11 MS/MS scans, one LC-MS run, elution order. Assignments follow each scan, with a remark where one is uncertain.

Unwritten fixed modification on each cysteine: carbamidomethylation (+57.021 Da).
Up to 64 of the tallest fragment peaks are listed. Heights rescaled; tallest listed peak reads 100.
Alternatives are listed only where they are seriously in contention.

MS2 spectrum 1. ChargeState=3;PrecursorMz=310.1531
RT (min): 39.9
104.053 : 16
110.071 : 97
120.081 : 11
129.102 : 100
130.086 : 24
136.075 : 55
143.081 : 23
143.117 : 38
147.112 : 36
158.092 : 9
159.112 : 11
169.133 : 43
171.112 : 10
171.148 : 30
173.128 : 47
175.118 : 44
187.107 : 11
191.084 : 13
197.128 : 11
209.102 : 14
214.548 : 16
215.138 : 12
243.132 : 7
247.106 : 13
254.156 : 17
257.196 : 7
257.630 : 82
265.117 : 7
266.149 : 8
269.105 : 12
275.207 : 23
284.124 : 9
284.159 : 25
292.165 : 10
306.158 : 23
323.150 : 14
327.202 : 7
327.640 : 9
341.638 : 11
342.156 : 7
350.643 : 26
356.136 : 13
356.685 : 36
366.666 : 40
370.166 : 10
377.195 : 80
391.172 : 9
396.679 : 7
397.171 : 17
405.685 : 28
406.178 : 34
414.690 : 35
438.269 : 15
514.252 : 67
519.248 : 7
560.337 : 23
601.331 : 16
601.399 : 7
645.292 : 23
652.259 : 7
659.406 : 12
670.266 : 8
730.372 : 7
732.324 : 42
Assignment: PVSMHAMR (prob. 99%)
Modifications: none; Backbone bonds with an ion: 6 of 7; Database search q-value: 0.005
Annotation: 110.071: immonium H | 257.630: y4^2 | 377.195: y3 | 514.252: y4 | 175.118: y1 | 169.133: a2 | 732.324: y6 | 366.666: y6^2 | 284.159: b3 | 306.158: y2 | 645.292: y5 | 104.053: immonium M | 209.102: int HA | 323.150: y5^2 | 356.136: int SMH | 269.105: int MH | 197.128: b2 | 187.107: int VS | 159.112: int VS-28 | 158.092: y1-17 | 266.149: b3-18

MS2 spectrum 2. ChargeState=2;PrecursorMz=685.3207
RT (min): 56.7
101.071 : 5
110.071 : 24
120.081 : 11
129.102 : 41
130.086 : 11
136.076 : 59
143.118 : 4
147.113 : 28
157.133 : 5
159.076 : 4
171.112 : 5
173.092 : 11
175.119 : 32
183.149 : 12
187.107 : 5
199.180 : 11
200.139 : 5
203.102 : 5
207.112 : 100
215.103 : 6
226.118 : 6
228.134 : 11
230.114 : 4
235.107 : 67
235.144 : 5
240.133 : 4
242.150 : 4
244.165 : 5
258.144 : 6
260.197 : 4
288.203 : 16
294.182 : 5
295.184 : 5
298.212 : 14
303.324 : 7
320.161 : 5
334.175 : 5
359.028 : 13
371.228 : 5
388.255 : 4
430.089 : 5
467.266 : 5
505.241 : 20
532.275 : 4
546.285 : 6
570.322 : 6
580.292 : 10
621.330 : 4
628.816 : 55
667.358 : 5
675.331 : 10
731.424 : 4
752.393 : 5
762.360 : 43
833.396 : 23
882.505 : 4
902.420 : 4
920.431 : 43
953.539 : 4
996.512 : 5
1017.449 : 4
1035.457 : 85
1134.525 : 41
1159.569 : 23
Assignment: AYVDSASEEEIR via the M+1 peak (prob. 99%)
Modifications: none; Backbone bonds with an ion: 9 of 11; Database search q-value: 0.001
Annotation: 207.112: a2 | 1035.457: y9 | 235.107: b2 | 136.076: immonium Y | 762.360: y6 | 920.431: y8 | 1134.525: y10 | 175.119: y1 | 833.396: y7 | 288.203: y2 | 675.331: y5 | 546.285: y4 | 215.103: int VD | 334.175: b3 | 187.107: int VD-28 | 159.076: int SA | 1017.449: y9-18 | 902.420: y8-18

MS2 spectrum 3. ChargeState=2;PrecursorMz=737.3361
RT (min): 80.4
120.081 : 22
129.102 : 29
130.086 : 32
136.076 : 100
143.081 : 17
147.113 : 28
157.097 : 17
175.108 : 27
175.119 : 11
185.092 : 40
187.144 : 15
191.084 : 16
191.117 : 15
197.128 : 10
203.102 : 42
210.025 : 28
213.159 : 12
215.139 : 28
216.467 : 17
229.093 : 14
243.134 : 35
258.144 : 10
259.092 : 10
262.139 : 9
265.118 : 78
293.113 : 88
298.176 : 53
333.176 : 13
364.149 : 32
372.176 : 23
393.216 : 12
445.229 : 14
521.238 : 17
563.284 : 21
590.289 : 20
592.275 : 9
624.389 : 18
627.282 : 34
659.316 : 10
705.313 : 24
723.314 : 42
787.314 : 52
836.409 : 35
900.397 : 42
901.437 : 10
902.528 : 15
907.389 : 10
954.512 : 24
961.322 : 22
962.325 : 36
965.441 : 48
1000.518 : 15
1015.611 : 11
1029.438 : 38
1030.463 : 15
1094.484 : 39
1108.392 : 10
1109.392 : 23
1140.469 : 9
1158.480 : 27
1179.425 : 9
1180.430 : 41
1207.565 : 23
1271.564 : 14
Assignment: TTLEELCAM[Dioxidation]M[Oxidation]VK (prob. 90%)
Modifications: dioxidation on M9 and oxidation on M10; Backbone bonds with an ion: 8 of 11; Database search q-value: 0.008
Annotation: 298.176: b3-18 | 787.314: y6 | 965.441: y8-64 | 900.397: y7 | 723.314: y6-64 | 203.102: b2 | 185.092: b2-18 | 1094.484: y9-64 | 1029.438: y8 | 627.282: y5 | 130.086: y1-17 | 129.102: y1-18 | 147.113: y1 | 175.108: a2 | 1158.480: y9 | 1207.565: y10-64 | 372.176: int LEE | 563.284: y5-64 | 445.229: b4 | 1271.564: y10 | 393.216: y3 | 1140.469: y9-18

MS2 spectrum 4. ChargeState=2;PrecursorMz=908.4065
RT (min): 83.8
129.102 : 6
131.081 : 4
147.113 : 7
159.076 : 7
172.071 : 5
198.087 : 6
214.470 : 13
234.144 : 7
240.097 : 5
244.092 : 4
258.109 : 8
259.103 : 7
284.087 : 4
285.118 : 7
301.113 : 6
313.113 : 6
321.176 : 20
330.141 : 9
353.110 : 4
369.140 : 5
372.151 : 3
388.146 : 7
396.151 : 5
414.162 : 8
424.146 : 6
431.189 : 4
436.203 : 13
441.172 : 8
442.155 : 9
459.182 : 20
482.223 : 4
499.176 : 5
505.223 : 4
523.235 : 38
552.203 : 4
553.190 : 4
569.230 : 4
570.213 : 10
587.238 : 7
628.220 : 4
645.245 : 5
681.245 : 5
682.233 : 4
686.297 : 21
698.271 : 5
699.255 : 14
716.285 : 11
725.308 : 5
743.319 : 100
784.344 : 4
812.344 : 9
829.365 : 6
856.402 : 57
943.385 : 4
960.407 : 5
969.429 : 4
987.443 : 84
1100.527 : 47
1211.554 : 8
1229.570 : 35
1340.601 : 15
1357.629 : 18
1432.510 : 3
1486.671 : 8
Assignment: ASGNQ[Deamidated]QEIM[Oxidation]LGYSDSAK (prob. 90%)
Modifications: deamidation on Q5 and oxidation on M9; Backbone bonds with an ion: 7 of 16; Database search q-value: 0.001
Annotation: 987.443: y9 | 1100.527: y10 | 1229.570: y11 | 459.182: b5 | 1357.629: y12 | 1340.601: y12-17 | 699.255: b7-17 | 716.285: b7 | 570.213: b6-17 | 330.141: b4 | 812.344: b8-17 | 442.155: b5-17 | 1486.671: y13 | 258.109: int Q[Deamidated]Q | 441.172: b5-18 | 1211.554: y11-18 | 159.076: b2 | 587.238: b6 | 147.113: y1 | 259.103: int SGN | 388.146: int SGNQ[Deamidated] | 129.102: y1-18 | 301.113: int GNQ[Deamidated] | 313.113: b4-17 | 198.087: b3-18 | 829.365: b8 | 698.271: b7-18 | 172.071: int GN | 244.092: int NQ[Deamidated] | 969.429: y9-18 | 131.081: a2 | 569.230: b6-18 | 431.189: a5 | 372.151: int NQ[Deamidated]Q

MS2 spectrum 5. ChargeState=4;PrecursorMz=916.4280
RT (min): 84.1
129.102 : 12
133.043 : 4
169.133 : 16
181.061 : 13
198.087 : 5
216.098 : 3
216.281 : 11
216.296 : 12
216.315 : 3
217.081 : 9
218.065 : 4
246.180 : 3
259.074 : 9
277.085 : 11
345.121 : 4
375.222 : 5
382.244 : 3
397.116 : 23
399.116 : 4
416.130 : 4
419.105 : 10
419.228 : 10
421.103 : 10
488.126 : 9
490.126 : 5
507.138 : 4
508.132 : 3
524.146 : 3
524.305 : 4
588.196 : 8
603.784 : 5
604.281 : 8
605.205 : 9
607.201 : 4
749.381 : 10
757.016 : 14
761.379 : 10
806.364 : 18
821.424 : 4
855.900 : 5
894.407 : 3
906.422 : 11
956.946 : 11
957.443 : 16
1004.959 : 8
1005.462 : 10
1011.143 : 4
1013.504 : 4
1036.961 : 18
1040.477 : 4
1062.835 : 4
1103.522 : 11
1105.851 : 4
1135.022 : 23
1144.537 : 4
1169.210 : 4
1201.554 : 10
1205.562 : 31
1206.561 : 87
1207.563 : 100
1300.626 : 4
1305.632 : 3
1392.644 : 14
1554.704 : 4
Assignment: ASGMEGVKPGVYSEPVCTTVGSQDTTGAM[Oxidation]TRDEVK via the M+2 peak (prob. 90%)
Modifications: oxidation on M29; Backbone bonds with an ion: 11 of 34; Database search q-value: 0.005
Annotation: 1207.563: y11-17 | 1135.022: y21^2 | 806.364: y15^2 | 1036.961: y19^2 | 957.443: y18^2 isotope | 1392.644: b14 | 757.016: y21^3 | 129.102: y1-18 | 956.946: y18^2 | 906.422: y17^2 | 1005.462: y9-17 | 217.081: int SE | 604.281: y11-17^2 | 1004.959: y19-64^2 | 375.222: y3 | 855.900: y16^2 | 198.087: b3-18 | 1013.504: b11 | 133.043: immonium C(cam) | 1554.704: y14 | 246.180: y2 | 216.098: b3 | 382.244: int GVKP

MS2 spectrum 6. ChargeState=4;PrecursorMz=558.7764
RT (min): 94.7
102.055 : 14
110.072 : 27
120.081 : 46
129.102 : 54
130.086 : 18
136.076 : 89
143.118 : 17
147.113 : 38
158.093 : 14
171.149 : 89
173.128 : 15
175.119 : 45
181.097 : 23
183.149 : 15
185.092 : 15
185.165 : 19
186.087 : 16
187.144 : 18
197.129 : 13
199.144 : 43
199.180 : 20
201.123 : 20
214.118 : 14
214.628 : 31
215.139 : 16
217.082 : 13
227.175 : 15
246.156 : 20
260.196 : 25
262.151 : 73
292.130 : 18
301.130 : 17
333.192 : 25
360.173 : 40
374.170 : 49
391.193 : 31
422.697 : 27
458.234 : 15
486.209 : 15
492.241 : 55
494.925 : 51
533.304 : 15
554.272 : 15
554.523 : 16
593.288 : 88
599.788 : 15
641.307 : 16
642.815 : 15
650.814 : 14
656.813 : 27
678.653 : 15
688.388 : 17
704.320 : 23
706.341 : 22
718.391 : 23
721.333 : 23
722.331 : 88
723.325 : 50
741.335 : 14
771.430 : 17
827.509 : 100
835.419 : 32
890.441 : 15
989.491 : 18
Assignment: VVNPLGEPVDGKGPIETTESR + a calcium ion in place of two protons (+37.947 Da) (site open) (prob. 90%)
Annotation: 171.149: a2 | 593.288: y5 | 722.331: y6 | 262.151: y2 | 492.241: y4 | 374.170: y3-17 | 175.119: y1 | 199.144: b2 | 835.419: y7 | 391.193: y3 | 704.320: y6-18 | 989.491: y9 | 554.523: precursor-17^4 | 678.653: y19^3 | 554.272: precursor-18^4 | 650.814: b13^2 | 102.055: immonium E | 158.093: y1-17

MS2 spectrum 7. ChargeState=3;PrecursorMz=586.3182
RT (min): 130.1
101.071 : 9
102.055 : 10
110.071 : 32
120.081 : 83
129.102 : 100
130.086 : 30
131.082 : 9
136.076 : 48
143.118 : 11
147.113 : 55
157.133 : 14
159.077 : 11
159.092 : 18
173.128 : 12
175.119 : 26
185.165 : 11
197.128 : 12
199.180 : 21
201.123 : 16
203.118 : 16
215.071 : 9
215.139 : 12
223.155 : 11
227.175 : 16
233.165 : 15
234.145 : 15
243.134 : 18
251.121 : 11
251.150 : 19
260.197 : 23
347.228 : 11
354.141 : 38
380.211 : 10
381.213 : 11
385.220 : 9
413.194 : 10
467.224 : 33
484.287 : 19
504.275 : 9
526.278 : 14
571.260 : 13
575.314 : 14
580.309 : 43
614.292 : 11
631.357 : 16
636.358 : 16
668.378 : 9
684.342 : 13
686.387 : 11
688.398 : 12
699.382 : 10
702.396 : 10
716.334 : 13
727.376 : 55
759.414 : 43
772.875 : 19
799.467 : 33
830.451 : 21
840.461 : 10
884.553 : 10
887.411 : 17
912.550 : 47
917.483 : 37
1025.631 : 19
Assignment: TDHILFISAGAFHLSK (prob. 99%)
Modifications: none; Backbone bonds with an ion: 13 of 15; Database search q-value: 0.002
Annotation: 129.102: y1-18 | 120.081: immonium F | 727.376: b6 | 147.113: y1 | 580.309: b5 | 759.414: y7 | 354.141: b3 | 917.483: y9 | 467.224: b4 | 110.071: immonium H | 130.086: y1-17 | 199.180: int IL-28 | 830.451: y8 | 484.287: y4 | 251.150: int HI | 201.123: int IS | 631.357: y5 | 227.175: int IL | 234.145: y2 | 173.128: int IS-28 | 159.077: int SA | 347.228: y3 | 223.155: int HI-28 | 413.194: int GAFH | 702.396: y6 | 699.382: a6 | 840.461: b7 | 380.211: y7^2 | 131.082: int SA-28

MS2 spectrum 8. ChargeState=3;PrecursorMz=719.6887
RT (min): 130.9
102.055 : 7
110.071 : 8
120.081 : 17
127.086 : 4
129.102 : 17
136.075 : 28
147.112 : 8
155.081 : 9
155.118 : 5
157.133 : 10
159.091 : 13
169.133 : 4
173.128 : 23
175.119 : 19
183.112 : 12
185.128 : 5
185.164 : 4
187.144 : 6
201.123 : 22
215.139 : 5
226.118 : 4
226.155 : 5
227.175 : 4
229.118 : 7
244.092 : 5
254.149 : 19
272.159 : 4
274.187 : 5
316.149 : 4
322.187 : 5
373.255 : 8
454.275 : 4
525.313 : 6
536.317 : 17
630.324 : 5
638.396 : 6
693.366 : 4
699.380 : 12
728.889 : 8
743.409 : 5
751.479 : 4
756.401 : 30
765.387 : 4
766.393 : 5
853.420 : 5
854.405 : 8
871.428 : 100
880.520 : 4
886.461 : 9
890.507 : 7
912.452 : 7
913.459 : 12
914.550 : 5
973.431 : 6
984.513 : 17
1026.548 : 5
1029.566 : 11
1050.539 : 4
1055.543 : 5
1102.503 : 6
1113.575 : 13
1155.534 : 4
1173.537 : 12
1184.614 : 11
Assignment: LSWDKVEDEALN[Deamidated]GYYVVR (prob. 99%)
Modifications: deamidation on N12; Backbone bonds with an ion: 11 of 17; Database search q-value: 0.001
Annotation: 871.428: y7 | 756.401: y6 | 136.075: immonium Y | 173.128: a2 | 201.123: b2 | 175.119: y1 | 984.513: y8 | 536.317: y4 | 159.091: immonium W | 183.112: b2-18 | 1173.537: b10 | 699.380: y5 | 157.133: int AL-28 | 373.255: y3 | 854.405: y7-17 | 229.118: int VE | 102.055: immonium E | 1102.503: b9 | 274.187: y2 | 630.324: b5 | 185.128: int AL | 1055.543: y9 | 1155.534: b10-18

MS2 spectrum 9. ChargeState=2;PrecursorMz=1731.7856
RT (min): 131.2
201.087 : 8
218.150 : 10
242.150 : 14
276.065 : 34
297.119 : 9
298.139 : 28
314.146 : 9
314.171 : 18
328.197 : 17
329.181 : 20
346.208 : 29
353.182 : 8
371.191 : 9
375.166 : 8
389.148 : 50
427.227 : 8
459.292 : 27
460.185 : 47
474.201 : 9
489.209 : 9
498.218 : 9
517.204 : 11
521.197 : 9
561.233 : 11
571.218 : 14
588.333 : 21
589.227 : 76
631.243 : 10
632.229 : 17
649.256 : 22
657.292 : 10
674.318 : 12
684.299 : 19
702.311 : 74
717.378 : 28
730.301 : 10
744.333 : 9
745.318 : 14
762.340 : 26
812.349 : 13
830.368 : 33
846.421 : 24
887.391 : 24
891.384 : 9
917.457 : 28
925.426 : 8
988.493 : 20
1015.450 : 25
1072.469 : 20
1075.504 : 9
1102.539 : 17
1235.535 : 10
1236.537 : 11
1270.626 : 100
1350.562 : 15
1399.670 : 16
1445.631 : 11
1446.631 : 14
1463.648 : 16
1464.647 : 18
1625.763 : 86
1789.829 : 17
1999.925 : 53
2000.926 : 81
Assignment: none found

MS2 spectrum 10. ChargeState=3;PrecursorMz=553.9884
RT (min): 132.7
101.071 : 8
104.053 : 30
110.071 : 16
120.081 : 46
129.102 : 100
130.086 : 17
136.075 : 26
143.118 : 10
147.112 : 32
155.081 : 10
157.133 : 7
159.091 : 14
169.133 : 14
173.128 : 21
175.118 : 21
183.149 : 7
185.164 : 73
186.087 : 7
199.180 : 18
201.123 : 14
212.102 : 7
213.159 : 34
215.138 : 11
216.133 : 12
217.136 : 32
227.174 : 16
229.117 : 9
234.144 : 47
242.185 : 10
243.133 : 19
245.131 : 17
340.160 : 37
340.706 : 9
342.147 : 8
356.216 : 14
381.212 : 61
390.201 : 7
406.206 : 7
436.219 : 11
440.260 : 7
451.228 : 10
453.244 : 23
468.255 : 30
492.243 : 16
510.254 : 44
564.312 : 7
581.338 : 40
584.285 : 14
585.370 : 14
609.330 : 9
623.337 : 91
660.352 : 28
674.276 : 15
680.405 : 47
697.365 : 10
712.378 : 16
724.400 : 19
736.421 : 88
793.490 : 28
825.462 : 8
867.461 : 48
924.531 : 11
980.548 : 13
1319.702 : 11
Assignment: no confident match

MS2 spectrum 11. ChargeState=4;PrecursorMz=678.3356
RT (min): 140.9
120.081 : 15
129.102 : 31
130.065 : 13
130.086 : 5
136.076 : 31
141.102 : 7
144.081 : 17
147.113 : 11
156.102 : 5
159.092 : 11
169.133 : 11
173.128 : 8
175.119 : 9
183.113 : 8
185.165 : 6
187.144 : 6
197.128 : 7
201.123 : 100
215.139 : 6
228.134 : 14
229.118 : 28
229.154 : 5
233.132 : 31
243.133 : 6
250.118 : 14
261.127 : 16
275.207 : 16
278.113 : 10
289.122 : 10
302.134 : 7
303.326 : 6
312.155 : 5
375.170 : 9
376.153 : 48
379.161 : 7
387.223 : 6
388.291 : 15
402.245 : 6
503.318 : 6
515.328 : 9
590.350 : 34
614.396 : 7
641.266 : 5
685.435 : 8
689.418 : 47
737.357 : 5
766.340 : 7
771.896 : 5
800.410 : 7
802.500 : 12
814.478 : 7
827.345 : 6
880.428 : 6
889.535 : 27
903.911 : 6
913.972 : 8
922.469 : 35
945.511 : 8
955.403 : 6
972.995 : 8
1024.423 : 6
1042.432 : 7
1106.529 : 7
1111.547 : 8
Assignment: unknown

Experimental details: Sample details: organism: microbial mat metagenome (Epsilon- and Gammaproteobacteria); material: filamentous microbial biofilm; setting: shallow-water marine gas vent, about 3 m depth; extract: total protein, Laemmli buffer and urea, in-gel trypsin digest; method: label-free nanoLC-MS/MS, C18, Q Exactive HF, data-dependent acquisition. The protein sample was treated with trypsin for digestion.